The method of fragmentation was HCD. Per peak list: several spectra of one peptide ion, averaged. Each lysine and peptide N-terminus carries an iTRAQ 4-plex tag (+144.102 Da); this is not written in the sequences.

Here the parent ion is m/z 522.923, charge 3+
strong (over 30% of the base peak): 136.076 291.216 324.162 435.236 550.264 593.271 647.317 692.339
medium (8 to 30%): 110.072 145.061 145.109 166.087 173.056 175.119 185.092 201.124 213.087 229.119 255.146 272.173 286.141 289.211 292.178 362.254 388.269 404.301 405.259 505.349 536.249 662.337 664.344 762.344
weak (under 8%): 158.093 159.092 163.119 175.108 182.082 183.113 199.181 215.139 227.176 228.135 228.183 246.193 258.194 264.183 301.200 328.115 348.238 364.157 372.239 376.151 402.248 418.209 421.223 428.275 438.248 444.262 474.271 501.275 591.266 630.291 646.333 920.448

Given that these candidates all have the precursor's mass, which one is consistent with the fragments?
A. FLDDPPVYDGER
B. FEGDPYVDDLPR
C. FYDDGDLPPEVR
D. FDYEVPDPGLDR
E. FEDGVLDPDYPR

E
Ion types: b and y; matched: 4 for A, 5 for B, 2 for C, 2 for D and 13 for E.

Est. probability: 0.99
Fragment assignments:
ion	m/z
y1	175.119
y2	272.173
y3	435.236
y4	550.264
y5	647.317
y5++	324.162
y6	762.344
b1	292.178
b2	421.223
b3	536.249
b4	593.271
b5	692.339
b7	920.448
y1-NH3	158.093
y2-NH3	255.146
y3-NH3	418.209
y5-NH3	630.291
a1	264.183
a5	664.344
int(DG-CO)	145.061
int(DG)	173.056
int(DP-CO)	185.092
int(LD-CO)	201.124
int(DP)	213.087
int(LD)	229.119
int(DPD)	328.115
int(PDY)	376.151
imm(Y)	136.076
tag ion	145.109